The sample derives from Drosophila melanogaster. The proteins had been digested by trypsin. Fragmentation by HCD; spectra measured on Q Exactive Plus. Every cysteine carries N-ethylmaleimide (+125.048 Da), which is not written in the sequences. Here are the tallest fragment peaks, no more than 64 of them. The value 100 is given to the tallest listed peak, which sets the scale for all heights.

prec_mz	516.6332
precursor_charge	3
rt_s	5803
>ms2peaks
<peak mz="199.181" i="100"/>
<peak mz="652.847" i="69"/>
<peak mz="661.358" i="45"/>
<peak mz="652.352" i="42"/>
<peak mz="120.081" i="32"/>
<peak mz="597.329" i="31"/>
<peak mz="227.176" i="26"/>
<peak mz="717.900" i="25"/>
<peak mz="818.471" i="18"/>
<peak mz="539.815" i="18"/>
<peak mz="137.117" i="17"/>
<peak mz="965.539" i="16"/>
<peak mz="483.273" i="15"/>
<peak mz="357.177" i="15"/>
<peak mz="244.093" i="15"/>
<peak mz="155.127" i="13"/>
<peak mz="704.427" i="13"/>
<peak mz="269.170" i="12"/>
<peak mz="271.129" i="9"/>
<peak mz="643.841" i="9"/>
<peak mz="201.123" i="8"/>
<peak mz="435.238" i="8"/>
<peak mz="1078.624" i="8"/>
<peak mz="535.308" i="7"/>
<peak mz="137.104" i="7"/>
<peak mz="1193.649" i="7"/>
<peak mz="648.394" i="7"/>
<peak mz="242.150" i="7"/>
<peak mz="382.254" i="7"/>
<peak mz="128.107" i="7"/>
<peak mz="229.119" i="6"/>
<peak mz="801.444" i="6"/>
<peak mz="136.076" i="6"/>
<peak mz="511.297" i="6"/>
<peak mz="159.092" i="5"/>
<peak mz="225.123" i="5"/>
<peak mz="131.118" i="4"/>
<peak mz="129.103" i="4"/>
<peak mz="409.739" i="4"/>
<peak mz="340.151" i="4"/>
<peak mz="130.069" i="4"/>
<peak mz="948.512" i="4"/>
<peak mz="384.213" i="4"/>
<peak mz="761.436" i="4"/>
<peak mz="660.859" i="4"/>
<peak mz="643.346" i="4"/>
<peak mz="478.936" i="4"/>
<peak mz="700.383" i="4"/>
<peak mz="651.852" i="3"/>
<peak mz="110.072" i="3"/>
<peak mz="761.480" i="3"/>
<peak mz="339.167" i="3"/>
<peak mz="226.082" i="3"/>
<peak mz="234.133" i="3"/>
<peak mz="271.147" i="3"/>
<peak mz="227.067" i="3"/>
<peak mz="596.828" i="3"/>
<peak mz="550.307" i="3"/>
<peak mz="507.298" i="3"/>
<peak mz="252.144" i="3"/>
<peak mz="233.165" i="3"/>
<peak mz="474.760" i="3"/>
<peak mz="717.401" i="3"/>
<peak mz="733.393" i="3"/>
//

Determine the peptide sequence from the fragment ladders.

Converting the precursor at m/z 516.6332 (3+) to neutral mass gives 1546.878 Da.

Here is the y series, read from the C-terminus and starting from water plus a proton (19.018):
y1 155.127: +136.109 = K(+8.01)
y2 269.170: +114.043 = N
y3 382.254: +113.084 = L/I
y4 511.297: +129.043 = E
y 704.427: +193.130 = unidentified residues
y 818.471: +114.044 = N
y 965.539: +147.068 = F
y 1078.624: +113.085 = L/I
y 1193.649: +115.025 = D
The gap from the last y ion to the whole peptide (MH+) is 354.24, which corresponds to unidentified residues

Partial sequence: [354.24 Da]DLFN[193.130 Da]ELNK[+8.0142]. I and L are not distinguished.

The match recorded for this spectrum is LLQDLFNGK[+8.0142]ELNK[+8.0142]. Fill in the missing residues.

354.24: LLQ, 354.227 by calculation
193.130: GK[+8.0142], 193.131 by calculation
The whole peptide comes to 1546.869 Da, against 1546.878 measured.

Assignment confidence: 99%
Identified fragments: 199.181: a2, 652.847: y11-NH3^2, 661.358: y11^2, 652.352: y11-H2O^2, 120.081: immonium F, 597.329: y10^2, 227.176: b2, 717.900: y12^2, 818.471: y7, 539.815: y9^2, 137.117: y1-H2O, 965.539: y8, 483.273: y8^2, 357.177: LQD internal, 244.093: QD internal, 155.127: y1, 704.427: y6, 269.170: y2, 201.123: DL-CO internal, 1078.624: y9, 1193.649: y10, 242.150: LQ internal, 382.254: y3, 229.119: DL internal, 801.444: y7-NH3, 511.297: y4, 409.739: y7^2, 948.512: y8-NH3, 478.936: y12^3, 252.144: y2-NH3, 474.760: y8-NH3^2